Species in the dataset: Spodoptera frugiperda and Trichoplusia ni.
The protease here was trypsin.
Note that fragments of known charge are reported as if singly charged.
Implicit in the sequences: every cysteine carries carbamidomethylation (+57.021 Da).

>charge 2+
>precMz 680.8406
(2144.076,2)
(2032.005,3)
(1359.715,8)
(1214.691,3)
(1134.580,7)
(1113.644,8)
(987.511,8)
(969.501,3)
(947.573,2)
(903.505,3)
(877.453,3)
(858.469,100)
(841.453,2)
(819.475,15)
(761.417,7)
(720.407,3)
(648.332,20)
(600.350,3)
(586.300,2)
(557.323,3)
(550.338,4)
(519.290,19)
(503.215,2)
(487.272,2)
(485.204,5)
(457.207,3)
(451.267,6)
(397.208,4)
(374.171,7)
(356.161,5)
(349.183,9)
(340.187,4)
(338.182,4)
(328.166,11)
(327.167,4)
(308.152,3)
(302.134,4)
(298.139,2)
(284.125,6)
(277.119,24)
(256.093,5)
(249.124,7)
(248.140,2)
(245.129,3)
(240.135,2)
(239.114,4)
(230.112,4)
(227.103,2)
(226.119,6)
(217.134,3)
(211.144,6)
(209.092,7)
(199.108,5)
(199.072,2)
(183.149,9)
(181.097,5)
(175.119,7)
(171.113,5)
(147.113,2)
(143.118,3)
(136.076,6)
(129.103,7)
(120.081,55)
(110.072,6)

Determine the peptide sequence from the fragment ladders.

The precursor's neutral mass is 1359.667 Da, given m/z 680.8406 and charge 2+.

y series, C-terminal residue first, counted from water plus a proton (19.018):
y1 175.119: +156.101 = R
y3 349.183: +174.064 = maybe S + S
y5 519.290: +170.107 = a gap (could be A + V, or G + L/I, in either order)
y6 648.332: +129.042 = E
y7 761.417: +113.085 = L/I
y8 858.469: +97.052 = P
y9 987.511: +129.042 = E
y10 1134.580: +147.069 = F
Gap between the last y ion and the whole peptide (MH+): 226.09 = a gap (could be E + P, in either order)

b ladder (N-terminus first), start = proton (1.007):
b2 227.103: +226.096 = a gap (could be E + P, in either order)
b3 374.171: +147.068 = F
b4 503.215: +129.044 = E

From these steps alone: {226.096}FEPLE{170.107}{174.064}R. I and L are not distinguished.

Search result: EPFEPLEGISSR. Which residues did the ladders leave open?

EP weighs 226.095, for the gap of 226.096.
GI weighs 170.106, for the gap of 170.107.
SS weighs 174.064, for the gap of 174.064.
Its calculated mass is 1359.667 Da, and the precursor gives 1359.667.

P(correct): 0.99
Identified fragments: immonium F = 120.081 | internal-GI-CO = 143.118 | internal-GI = 171.113 | y1+ = 175.119 | internal-PL-CO = 183.149 | a2+ = 199.108 | b2-H2O+ = 209.092 | internal-PL = 211.144 | internal-PF-CO = 217.134 | b2+ = 227.103 | internal-PF = 245.129 | internal-FE-CO = 249.124 | internal-FE = 277.119 | internal-EPL = 340.187 | y3+ = 349.183 | b3-H2O+ = 356.161 | b3+ = 374.171 | internal-PLEG = 397.208 | b4-H2O+ = 485.204 | b4+ = 503.215 | y5+ = 519.290 | y6+ = 648.332 | y7+ = 761.417 | y8+ = 858.469 | y9-H2O+ = 969.501 | y9+ = 987.511 | y10+ = 1134.580